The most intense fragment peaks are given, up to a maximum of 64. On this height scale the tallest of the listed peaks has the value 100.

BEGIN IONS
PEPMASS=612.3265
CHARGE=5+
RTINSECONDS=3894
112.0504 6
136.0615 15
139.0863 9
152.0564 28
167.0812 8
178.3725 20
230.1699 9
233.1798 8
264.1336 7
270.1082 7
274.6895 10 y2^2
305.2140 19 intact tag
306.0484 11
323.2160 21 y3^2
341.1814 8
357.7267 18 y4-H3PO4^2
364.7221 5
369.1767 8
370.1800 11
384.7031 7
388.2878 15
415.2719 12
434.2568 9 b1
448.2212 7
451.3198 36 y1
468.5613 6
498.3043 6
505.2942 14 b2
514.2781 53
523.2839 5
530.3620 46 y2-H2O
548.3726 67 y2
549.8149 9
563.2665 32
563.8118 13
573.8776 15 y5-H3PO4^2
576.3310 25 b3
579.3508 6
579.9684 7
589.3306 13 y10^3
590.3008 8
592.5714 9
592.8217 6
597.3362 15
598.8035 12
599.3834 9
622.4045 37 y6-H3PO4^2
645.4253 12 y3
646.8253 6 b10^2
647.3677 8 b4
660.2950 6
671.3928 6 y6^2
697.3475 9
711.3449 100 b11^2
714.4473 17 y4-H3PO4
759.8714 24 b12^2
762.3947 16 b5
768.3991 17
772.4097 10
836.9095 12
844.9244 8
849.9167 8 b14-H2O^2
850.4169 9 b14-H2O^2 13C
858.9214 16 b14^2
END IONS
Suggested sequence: (tmtpro)-EAAADTSGREEPPTPK(tmtpro)S(ph)PPK(tmtpro)
Conf.: 0.99
PTMs: a TMTpro tag on the N-terminus, a TMTpro tag on K16, phosphorylation on S17 and a TMTpro tag on K20; Error: -1.3 ppm; Share of listed intensity explained: 55%; Backbone bonds with an ion: 12 of 19; From protein: Formin-like protein 1 (Fmnl1, Q9JL26); Protein positions: 1005-1024; Order taken from the database: T6-E10, P13-T14, P15-S17

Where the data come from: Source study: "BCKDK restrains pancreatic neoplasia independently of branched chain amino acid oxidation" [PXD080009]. The sample under study is from Mus musculus. Enzyme used for proteolysis: trypsin. Mass spectrometer Orbitrap Fusion Lumos, fragmentation HCD.